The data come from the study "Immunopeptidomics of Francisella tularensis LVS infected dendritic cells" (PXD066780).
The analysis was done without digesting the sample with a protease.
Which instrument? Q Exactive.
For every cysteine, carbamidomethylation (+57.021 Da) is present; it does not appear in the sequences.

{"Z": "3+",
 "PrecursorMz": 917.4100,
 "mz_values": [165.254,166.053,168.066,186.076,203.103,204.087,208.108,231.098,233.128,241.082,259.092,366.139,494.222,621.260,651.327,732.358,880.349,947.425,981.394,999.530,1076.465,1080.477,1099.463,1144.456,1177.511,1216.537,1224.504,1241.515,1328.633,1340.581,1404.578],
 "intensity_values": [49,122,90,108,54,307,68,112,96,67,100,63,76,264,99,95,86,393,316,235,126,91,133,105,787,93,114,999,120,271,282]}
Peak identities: y1 +M(ox) = 166.053, y7 = 880.349, y8 +T = 981.394, y9 +Y = 1144.456, y10 +P = 1241.515, y10 2+ = 621.260, y11 +Y = 1404.578, y2-CH4SO = 231.098, y10-CH4SO = 1177.511, y11-CH4SO = 1340.581, b2-H2O = 208.108, b10-NH3 = 1216.537, b11-H2O = 1328.633, internal-EE-H2O = 241.082, internal-EE = 259.092
Match: QPEEEEKYTVIYPYTARDQDEM(ox)
Certainty: 90%
Not ruled out: none
Chemical formula: C119H176N28O45S
Backbone bonds with an ion: 6 of 21
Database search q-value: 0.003
Source protein: SH3 and PX domain-containing protein 2B (Sh3pxd2b, A2AAY5)
Organism: Mus musculus
Observed mass: 2749.208 Da
Order taken from the database: Q1-I11, A16-E21